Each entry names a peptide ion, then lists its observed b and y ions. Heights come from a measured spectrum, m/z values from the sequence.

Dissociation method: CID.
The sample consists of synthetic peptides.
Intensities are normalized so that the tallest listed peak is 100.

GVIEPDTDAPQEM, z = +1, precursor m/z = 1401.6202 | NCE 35
399.224	1	b(4)
407.159	1	y(3)
496.277	1	b(5)
504.212	31	y(4)
575.249	16	y(5)
611.304	5	b(6)
690.276	1	y(6)
712.351	2	b(7)
791.324	9	y(7)
827.378	7	b(8)
898.415	66	b(9)
906.351	1	y(8)
995.468	1	b(10)
1003.404	100	y(9)
1123.527	11	b(11)
1132.446	22	y(10)
1245.530	14	y(11)
1252.569	50	b(12)

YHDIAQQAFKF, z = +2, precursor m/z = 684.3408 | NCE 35
294.181	20	y(2)
300.642	1	b(5)^2+
301.130	62	b(2)
384.706	1	y(6)^2+
416.156	29	b(3)
420.224	2	y(7)^2+
428.701	2	b(7)^2+
441.250	12	y(3)
464.220	3	b(8)^2+
512.287	11	y(4)
529.241	21	b(4)
534.280	1	y(9)^2+
537.754	4	b(9)^2+
600.278	16	b(5)
601.801	21	b(10)^2+
602.809	52	y(10)^2+
640.345	12	y(5)
728.336	14	b(6)
768.404	11	y(6)
839.441	40	y(7)
856.395	16	b(7)
927.432	37	b(8)
952.525	25	y(8)
1067.552	100	y(9)
1074.500	86	b(9)
1202.595	2	b(10)
1204.611	1	y(10)

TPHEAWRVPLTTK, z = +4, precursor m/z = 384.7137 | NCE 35
147.113	1	y(1)
168.587	1	b(3)^2+
175.108	1	y(3)^2+
199.108	1	b(2)
233.108	1	b(4)^2+
248.160	2	y(2)
268.627	2	b(5)^2+
272.176	1	y(7)^3+
280.176	1	y(5)^2+
293.480	1	b(7)^3+
326.503	4	b(8)^3+
329.710	1	y(6)^2+
334.203	1	y(8)^3+
336.167	2	b(3)
349.208	15	y(3)
357.882	1	y(9)^3+
358.854	4	b(9)^3+
361.666	1	b(6)^2+
396.549	1	b(10)^3+
400.896	1	y(10)^3+
407.761	1	y(7)^2+
430.231	1	b(11)^3+
439.717	1	b(7)^2+
446.582	4	y(11)^3+
462.292	1	y(4)
465.209	1	b(4)
478.933	100	y(12)^3+
489.251	10	b(8)^2+
500.801	8	y(8)^2+
536.246	4	b(5)
536.319	4	y(9)^2+
537.778	7	b(9)^2+
559.345	2	y(5)
594.320	4	b(10)^2+
600.840	3	y(10)^2+
644.844	1	b(11)^2+
658.413	1	y(6)
669.370	1	y(11)^2+
695.367	1	b(12)^2+
878.427	1	b(7)
977.495	1	b(8)

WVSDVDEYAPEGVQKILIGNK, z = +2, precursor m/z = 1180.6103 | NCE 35
373.187	1	b(3)
431.261	7	y(4)
488.214	4	b(4)
535.340	1	y(10)^2+
544.345	10	y(5)
587.282	3	b(5)
648.388	2	y(12)^2+
657.429	6	y(6)
702.309	5	b(6)
765.438	2	y(14)^2+
785.524	7	y(7)
829.959	7	y(15)^2+
831.352	4	b(7)
852.399	1	b(15)^2+
887.473	5	y(16)^2+
908.941	4	b(16)^2+
913.583	6	y(8)
937.007	17	y(17)^2+
994.415	12	b(8)
994.520	12	y(18)^2+
1012.651	3	y(9)
1022.025	3	b(18)^2+
1038.036	18	y(19)^2+
1065.452	13	b(9)
1069.673	22	y(10)
1087.571	4	y(20)^2+
1162.505	32	b(10)
1198.715	2	y(11)
1291.548	5	b(11)
1295.768	100	y(12)
1366.805	35	y(13)
1447.638	4	b(13)
1529.869	16	y(14)
1575.696	2	b(14)
1658.911	16	y(15)
1703.791	3	b(15)
1773.938	9	y(16)
1816.875	9	b(16)
1873.007	1	y(17)
1929.959	9	b(17)
1988.033	1	y(18)

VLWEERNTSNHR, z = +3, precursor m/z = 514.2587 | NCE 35
175.119	1	y(1)
213.160	6	b(2)
257.130	1	y(4)^2+
307.654	1	y(5)^2+
312.178	1	y(2)
364.675	1	y(6)^2+
399.239	1	b(3)
407.216	1	b(6)^2+
426.221	2	y(3)
442.726	2	y(7)^2+
464.238	1	b(7)^2+
507.247	6	y(8)^2+
513.253	1	y(4)
514.762	1	b(8)^2+
528.282	1	b(4)
558.278	1	b(9)^2+
571.768	11	y(9)^2+
614.300	1	y(5)
615.299	1	b(10)^2+
664.808	100	y(10)^2+
683.829	1	b(11)^2+
721.350	9	y(11)^2+
728.343	1	y(6)
813.425	1	b(6)
927.468	1	b(7)
1028.516	1	b(8)
1115.548	1	b(9)

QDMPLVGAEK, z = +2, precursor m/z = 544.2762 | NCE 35
244.093	61	b(2)
276.155	3	y(2)
347.193	6	y(3)
357.213	54	y(7)^2+
375.133	27	b(3)
404.214	100	y(4)
472.186	5	b(4)
503.282	25	y(5)
585.270	4	b(5)
616.366	6	y(6)
684.339	12	b(6)
713.419	68	y(7)
741.360	2	b(7)
812.397	2	b(8)
844.460	86	y(8)
941.440	4	b(9)
959.487	2	y(9)

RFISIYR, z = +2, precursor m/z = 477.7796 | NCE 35
175.119	45	y(1)
304.177	5	b(2)
309.192	1	b(5)^2+
338.182	6	y(2)
399.729	1	y(6)^2+
417.261	10	b(3)
451.266	3	y(3)
504.293	13	b(4)
538.298	20	y(4)
617.377	81	b(5)
651.382	46	y(5)
780.440	100	b(6)
798.451	82	y(6)

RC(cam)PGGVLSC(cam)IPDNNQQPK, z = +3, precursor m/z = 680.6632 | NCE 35
244.166	9	y(2)
250.645	1	y(4)^2+
317.139	1	b(2)
370.697	3	b(7)^2+
372.224	9	y(3)
414.192	4	b(3)
414.213	4	b(8)^2+
470.728	78	y(8)^2+
471.213	78	b(4)
494.229	17	b(9)^2+
500.283	1	y(4)
527.270	8	y(9)^2+
528.235	3	b(5)
550.771	74	b(10)^2+
599.297	4	b(11)^2+
607.285	4	y(10)^2+
614.326	3	y(5)
627.303	5	b(6)
650.801	3	y(11)^2+
656.810	4	b(12)^2+
707.343	1	y(12)^2+
713.832	3	b(13)^2+
728.369	2	y(6)
740.387	4	b(7)
756.877	1	y(13)^2+
770.853	4	b(14)^2+
785.388	1	y(14)^2+
813.899	1	y(15)^2+
827.419	3	b(8)
834.883	8	b(15)^2+
843.396	3	y(7)
862.425	1	y(16)^2+
898.912	50	b(16)^2+
940.448	100	y(8)
942.441	7	y(17)^2+
947.438	1	b(17)^2+
987.450	9	b(9)
1053.532	4	y(9)
1100.534	30	b(10)
1197.587	1	b(11)
1213.563	1	y(10)
1300.595	1	y(11)

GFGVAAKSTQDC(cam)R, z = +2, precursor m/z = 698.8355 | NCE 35
205.097	2	b(2)
262.119	8	b(3)
316.182	2	b(7)^2+
335.150	86	y(2)
361.187	4	b(4)
410.222	1	b(9)^2+
432.224	9	b(5)
447.709	4	y(7)^2+
450.177	5	y(3)
474.251	1	b(10)^2+
483.227	5	y(8)^2+
503.261	15	b(6)
518.746	16	y(9)^2+
531.764	1	b(11)^2+
568.280	6	y(10)^2+
578.235	7	y(4)
596.791	26	y(11)^2+
611.780	1	b(12)^2+
631.356	9	b(7)
670.325	6	y(12)^2+
679.283	17	y(5)
718.388	6	b(8)
766.315	85	y(6)
819.436	3	b(9)
894.410	43	y(7)
947.495	6	b(10)
965.447	40	y(8)
1036.484	43	y(9)
1062.521	100	b(11)
1135.552	1	y(10)
1192.574	2	y(11)
1222.552	2	b(12)

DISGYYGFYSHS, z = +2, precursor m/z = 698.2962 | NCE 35
229.118	9	b(2)
243.109	4	y(2)
316.150	8	b(3)
330.141	7	y(3)
373.172	7	b(4)
493.204	32	y(4)
512.214	4	y(8)^2+
536.235	44	b(5)
584.241	36	y(10)^2+
640.273	17	y(5)
640.783	17	y(11)^2+
645.775	17	b(11)^2+
756.320	6	b(7)
860.357	100	y(7)
903.388	24	b(8)
1023.421	29	y(8)
1066.452	8	b(9)
1080.442	44	y(9)
1153.484	3	b(10)
1167.474	72	y(10)
1290.543	1	b(11)

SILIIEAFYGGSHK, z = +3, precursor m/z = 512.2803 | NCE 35
147.113	1	y(1)
186.106	1	y(3)^2+
201.123	100	b(2)
214.616	1	y(4)^2+
243.127	2	y(5)^2+
284.172	1	y(2)
314.207	37	b(3)
324.659	2	y(6)^2+
371.204	1	y(3)
398.193	2	y(7)^2+
427.292	60	b(4)
428.225	6	y(4)
433.711	7	y(8)^2+
485.247	4	y(5)
498.233	18	y(9)^2+
540.376	3	b(5)
554.775	86	y(10)^2+
648.310	3	y(6)
667.859	22	y(12)^2+
694.864	1	b(13)^2+
724.401	5	y(13)^2+
740.455	1	b(7)
795.378	1	y(7)
866.416	2	y(8)
887.524	1	b(8)
995.458	1	y(9)
1050.587	1	b(9)
1108.542	1	y(10)
1221.626	1	y(11)

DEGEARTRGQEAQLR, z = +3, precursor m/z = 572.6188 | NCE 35
175.119	14	y(1)
208.634	1	y(3)^2+
244.153	1	y(4)^2+
245.077	18	b(2)
288.203	4	y(2)
302.098	6	b(3)
308.674	1	y(5)^2+
372.704	1	y(6)^2+
380.167	1	b(7)^2+
401.214	9	y(7)^2+
416.262	8	y(3)
431.141	7	b(4)
458.218	18	b(8)^2+
479.265	15	y(8)^2+
486.728	4	b(9)^2+
487.299	51	y(4)
502.178	3	b(5)
529.789	33	y(9)^2+
550.758	11	b(10)^2+
607.839	2	y(10)^2+
615.279	41	b(11)^2+
616.341	24	y(5)
643.358	11	y(11)^2+
650.797	13	b(12)^2+
658.279	11	b(6)
714.827	100	b(13)^2+
736.390	6	y(13)^2+
744.400	6	y(6)
759.327	2	b(7)
771.369	57	b(14)^2+
801.421	29	y(7)
915.428	1	b(8)
957.522	1	y(8)
1285.708	1	y(11)

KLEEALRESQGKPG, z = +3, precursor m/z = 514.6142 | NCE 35
173.092	24	y(2)
186.118	3	b(3)^2+
242.186	3	b(2)
286.158	1	b(5)^2+
301.187	1	y(3)
351.674	1	y(7)^2+
358.208	1	y(4)
371.229	2	b(3)
420.751	1	b(7)^2+
429.725	2	y(8)^2+
485.272	2	b(8)^2+
486.267	2	y(5)
500.271	2	b(4)
521.786	3	y(10)^2+
571.309	1	b(5)
573.299	1	y(6)
586.307	14	y(11)^2+
592.817	7	b(10)^2+
621.328	8	b(11)^2+
650.828	33	y(12)^2+
684.393	2	b(6)
685.375	100	b(12)^2+
702.342	1	y(7)
707.370	85	y(13)^2+
733.902	1	b(13)^2+
840.494	1	b(7)
858.443	1	y(8)
969.536	1	b(8)
971.527	1	y(9)
1042.564	1	y(10)
1056.568	3	b(9)
1171.607	1	y(11)
1184.627	1	b(10)
1241.648	3	b(11)

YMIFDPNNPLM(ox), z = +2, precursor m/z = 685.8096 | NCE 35
279.137	6	y(2)
295.111	18	b(2)
376.190	43	y(3)
408.195	29	b(3)
490.233	14	y(4)
555.264	41	b(4)
604.276	8	y(5)
670.291	95	b(5)
701.329	100	y(6)
767.343	2	b(6)
816.356	97	y(7)
881.386	13	b(7)
963.424	26	y(8)
995.429	42	b(8)
1076.508	4	y(9)
1092.482	2	b(9)
1205.566	32	b(10)
1207.549	1	y(10)